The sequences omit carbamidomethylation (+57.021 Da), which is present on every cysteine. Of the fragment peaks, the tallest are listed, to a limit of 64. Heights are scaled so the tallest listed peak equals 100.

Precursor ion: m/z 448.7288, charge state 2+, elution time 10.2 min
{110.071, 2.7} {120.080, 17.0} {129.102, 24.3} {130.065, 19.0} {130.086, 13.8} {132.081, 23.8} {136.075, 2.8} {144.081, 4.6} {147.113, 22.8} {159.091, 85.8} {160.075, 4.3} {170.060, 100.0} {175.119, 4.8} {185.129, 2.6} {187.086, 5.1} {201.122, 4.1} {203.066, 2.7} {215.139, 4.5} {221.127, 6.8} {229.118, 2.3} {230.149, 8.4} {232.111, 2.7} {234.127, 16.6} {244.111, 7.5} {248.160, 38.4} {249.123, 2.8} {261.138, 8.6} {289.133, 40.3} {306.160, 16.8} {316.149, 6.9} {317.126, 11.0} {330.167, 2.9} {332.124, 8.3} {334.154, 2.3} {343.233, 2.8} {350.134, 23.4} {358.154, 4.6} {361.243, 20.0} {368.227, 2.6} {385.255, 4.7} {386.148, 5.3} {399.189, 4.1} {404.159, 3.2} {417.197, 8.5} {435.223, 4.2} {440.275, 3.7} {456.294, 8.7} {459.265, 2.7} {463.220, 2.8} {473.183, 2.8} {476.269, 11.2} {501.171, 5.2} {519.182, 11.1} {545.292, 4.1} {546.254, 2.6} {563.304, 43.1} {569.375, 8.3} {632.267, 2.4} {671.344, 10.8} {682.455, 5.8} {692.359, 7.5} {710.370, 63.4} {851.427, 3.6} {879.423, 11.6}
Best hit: WFSDLTK - low; else WFSDITK - low
Mass alone cannot separate the I and L versions.
Measured neutral mass: 895.443 Da
Ion assignments (top candidate):
* 120.080 = imm. F
* 129.102 = y1-H2O
* 130.086 = y1-NH3
* 147.113 = y1
* 159.091 = imm. W
* 201.122 = int DL-CO
* 203.066 = int SD
* 215.139 = int LT
* 229.118 = int DL
* 230.149 = y2-H2O
* 248.160 = y2
* 306.160 = a2
* 316.149 = int SDL
* 330.167 = int DLT
* 332.124 = int FSD-H2O
* 334.154 = b2
* 343.233 = y3-H2O
* 350.134 = int FSD
* 361.243 = y3
* 417.197 = int SDLT
* 463.220 = int FSDL
* 476.269 = y4
* 545.292 = y5-H2O
* 563.304 = y5
* 692.359 = y6-H2O
* 710.370 = y6

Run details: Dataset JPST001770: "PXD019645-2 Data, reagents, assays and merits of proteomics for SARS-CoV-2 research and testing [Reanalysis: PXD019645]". Protease used: trypsin. The data come from Orbitrap Fusion Lumos.